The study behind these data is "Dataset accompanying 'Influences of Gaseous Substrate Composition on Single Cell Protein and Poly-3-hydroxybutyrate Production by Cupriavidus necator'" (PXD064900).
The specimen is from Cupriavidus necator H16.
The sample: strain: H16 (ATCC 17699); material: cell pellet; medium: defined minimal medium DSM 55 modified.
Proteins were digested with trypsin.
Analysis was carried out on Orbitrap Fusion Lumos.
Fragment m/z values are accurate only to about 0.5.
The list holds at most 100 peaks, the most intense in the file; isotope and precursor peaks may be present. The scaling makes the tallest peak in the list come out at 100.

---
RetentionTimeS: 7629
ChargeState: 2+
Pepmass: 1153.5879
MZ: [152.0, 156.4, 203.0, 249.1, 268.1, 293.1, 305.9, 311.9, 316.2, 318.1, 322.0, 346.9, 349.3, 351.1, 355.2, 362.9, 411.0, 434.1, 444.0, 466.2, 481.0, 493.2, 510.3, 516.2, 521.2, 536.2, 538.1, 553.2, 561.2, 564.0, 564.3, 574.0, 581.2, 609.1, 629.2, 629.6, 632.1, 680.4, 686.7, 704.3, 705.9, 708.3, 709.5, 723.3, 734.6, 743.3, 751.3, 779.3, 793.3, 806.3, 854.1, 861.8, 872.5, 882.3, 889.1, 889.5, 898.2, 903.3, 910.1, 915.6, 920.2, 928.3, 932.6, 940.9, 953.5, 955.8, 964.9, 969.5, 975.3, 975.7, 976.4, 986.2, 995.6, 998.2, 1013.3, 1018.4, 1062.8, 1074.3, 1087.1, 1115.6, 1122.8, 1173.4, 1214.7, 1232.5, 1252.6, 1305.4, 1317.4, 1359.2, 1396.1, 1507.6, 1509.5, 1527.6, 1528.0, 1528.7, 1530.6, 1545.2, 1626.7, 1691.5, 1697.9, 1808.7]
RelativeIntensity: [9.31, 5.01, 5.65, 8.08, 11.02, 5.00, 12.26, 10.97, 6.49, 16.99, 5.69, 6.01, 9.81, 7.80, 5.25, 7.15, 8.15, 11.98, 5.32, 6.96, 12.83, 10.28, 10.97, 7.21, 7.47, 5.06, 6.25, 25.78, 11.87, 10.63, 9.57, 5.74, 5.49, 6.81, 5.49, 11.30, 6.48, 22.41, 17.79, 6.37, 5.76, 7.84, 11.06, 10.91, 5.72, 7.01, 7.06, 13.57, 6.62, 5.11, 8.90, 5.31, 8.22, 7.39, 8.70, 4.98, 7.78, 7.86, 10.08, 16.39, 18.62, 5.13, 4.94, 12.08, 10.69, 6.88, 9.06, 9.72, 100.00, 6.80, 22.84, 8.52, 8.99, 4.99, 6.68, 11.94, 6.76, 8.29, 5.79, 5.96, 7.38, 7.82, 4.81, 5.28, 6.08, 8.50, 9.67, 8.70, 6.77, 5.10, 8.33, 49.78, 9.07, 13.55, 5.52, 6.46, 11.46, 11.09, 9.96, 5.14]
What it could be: {"VAFAGYAVPAEGVVPPGVDYAEK": "90%"}
Mods: none
Chemical formula: C108H160N24O32
Calculated monoisotopic mass: 2305.1630 Da
Mass error: -0.8 ppm
Explained intensity: 29%
Backbone bonds with an ion: 9 of 22
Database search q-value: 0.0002
Observed mass: 2305.161 Da
Residues the ladder does not order: V1-F3, A4-Y6, P9-G12, P15-D19, A21-K23
Ion assignments: 346.9 y3 +AEK, 510.3 y4 +Y, 975.3 y9, 1074.3 y10 +V, 1173.4 y11 +V, 1527.6 y15, 1626.7 y16 +V, 1697.9 y17 +A, 318.1 b3 +VAF, 609.1 b6 +AGY, 779.3 b8 +AV, 1232.5 b13, 493.2 y4-NH3, 1507.6 b16-H2O, 581.2 a6, 751.3 a8, 680.4 b7 or y13++